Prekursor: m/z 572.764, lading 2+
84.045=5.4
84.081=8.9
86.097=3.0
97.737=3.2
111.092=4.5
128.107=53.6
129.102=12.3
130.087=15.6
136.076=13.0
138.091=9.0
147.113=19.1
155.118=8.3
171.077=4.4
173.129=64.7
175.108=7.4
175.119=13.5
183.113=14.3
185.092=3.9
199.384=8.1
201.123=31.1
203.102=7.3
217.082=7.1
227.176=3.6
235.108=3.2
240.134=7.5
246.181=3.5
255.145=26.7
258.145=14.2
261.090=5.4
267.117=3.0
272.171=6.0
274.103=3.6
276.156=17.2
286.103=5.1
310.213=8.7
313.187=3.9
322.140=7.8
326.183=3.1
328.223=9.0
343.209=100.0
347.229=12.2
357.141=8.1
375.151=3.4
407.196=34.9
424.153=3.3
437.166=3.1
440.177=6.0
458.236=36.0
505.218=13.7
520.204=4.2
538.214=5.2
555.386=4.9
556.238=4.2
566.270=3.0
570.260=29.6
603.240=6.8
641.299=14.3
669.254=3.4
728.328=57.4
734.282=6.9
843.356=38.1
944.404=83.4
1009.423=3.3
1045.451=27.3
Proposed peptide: VTTDSAYMEK (0.99)
Theoretical neutral mass: 1143.5118 Da
Matched intensity: 58%
Backbone bonds with an ion: 9 of 9
Protein: Pyruvate kinase (A0A3Q0KH21)
Residues: 154-163
Neutral mass: 1143.513 Da
Order taken from the database: none
Peak assignments:
| m/z | ion |
|---|---|
| 84.045 | imm(E-H2O) |
| 84.081 | imm(K-NH3) |
| 129.102 | y1-H2O |
| 130.087 | y1-NH3 |
| 136.076 | imm(Y) |
| 147.113 | y1 |
| 173.129 | a2 |
| 175.108 | internal-TT-CO |
| 183.113 | b2-H2O |
| 185.092 | internal-TT-H2O |
| 201.123 | b2 |
| 203.102 | internal-TT |
| 217.082 | internal-TD |
| 235.108 | internal-AY |
| 258.145 | y2-H2O |
| 261.090 | internal-ME |
| 274.103 | internal-DSA |
| 276.156 | y2 |
| 322.140 | internal-SAY |
| 375.151 | internal-TDSA |
| 407.196 | y3 |
| 424.153 | internal-YME |
| 437.166 | internal-DSAY |
| 570.260 | y4 |
| 641.299 | y5 |
| 728.328 | y6 |
| 843.356 | y7 |
| 944.404 | y8 |
| 1045.451 | y9 |

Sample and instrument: The sample derives from Schistosoma mansoni. Sample details: material: esophageal fragment; time: adult, 45 days after mouse infection. Cleaved with trypsin.